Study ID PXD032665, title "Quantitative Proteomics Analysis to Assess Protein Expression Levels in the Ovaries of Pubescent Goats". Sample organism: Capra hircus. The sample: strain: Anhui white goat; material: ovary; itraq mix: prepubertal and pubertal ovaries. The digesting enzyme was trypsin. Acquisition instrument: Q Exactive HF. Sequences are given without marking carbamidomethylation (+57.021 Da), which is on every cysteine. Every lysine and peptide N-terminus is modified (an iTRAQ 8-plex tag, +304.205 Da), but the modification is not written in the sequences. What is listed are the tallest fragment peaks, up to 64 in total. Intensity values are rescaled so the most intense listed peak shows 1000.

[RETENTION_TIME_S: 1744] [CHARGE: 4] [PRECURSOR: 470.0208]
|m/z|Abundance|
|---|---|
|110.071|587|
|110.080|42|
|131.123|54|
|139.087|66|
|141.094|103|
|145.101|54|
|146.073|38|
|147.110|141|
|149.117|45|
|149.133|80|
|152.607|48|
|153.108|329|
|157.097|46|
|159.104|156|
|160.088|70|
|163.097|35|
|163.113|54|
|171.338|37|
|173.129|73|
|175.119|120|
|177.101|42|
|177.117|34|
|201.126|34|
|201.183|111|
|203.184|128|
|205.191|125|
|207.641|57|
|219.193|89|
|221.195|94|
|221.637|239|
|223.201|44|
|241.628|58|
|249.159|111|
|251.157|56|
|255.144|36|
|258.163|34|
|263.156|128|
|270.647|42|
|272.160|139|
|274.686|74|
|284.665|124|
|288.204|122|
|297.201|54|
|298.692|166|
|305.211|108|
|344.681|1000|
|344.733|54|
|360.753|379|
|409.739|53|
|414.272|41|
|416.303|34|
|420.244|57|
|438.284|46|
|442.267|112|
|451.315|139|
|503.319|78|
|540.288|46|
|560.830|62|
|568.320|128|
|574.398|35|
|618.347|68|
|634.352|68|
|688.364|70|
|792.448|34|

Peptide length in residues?
A total of 11 residues.

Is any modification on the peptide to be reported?
No reportable modification.

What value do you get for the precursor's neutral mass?
By the relation M = (m/z − 1.00728) × 4, M is 1876.054 Da.

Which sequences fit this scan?
1) HTVDDGLDIRK (prob. 99%)

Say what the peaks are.
110.071 immonium H; 221.637 b1(2+); 263.156 b2-18(2+); 272.160 b2(2+); 305.211 cleaved tag; 360.753 y3(2+); 414.272 a1; 442.267 b1; 451.315 y1; 503.319 y6(2+); 560.830 y7(2+); 618.347 y8(2+)

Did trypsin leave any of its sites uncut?
Missed sites: 1, after R10.

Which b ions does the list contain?
b1 and b2.